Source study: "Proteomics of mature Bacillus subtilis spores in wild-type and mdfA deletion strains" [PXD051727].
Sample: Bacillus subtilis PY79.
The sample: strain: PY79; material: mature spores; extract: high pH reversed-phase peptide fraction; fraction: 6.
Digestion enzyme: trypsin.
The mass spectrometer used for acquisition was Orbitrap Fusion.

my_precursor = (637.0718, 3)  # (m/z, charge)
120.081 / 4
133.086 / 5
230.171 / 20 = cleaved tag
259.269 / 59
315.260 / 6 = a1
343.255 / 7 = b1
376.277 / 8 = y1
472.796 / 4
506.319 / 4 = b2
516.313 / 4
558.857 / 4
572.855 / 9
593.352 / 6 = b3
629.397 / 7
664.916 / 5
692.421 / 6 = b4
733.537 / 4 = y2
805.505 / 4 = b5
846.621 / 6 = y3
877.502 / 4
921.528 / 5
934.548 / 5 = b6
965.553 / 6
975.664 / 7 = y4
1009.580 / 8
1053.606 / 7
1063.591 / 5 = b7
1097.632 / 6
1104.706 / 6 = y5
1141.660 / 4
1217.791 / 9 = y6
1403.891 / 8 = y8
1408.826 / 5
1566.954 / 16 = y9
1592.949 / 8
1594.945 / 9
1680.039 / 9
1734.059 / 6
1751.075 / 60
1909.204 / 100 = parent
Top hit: (+229.16)-LYSVLEELK(+229.16)K(+229.16)
Confidence in the match: confident, 99%
Modified residues: a TMT 6/10/11-plex tag on the N-terminus, a TMT 6/10/11-plex tag on K9 and a TMT 6/10/11-plex tag on K10
Molecular formula: C81[13C]12H156N15[15N]3O23
Calculated monoisotopic mass: 1908.1904 Da
Precursor error: +1.6 ppm
Intensity explained: 49%
Source protein: UDP-N-acetylglucosamine--N-acetylmuramyl-(pentapeptide) pyrophosphoryl-undecaprenol N-acetylglucosamine transferase (murG, P37585)
Protein's organism: Bacillus subtilis
Observed mass: 1908.194 Da
Stretches of unproven order: none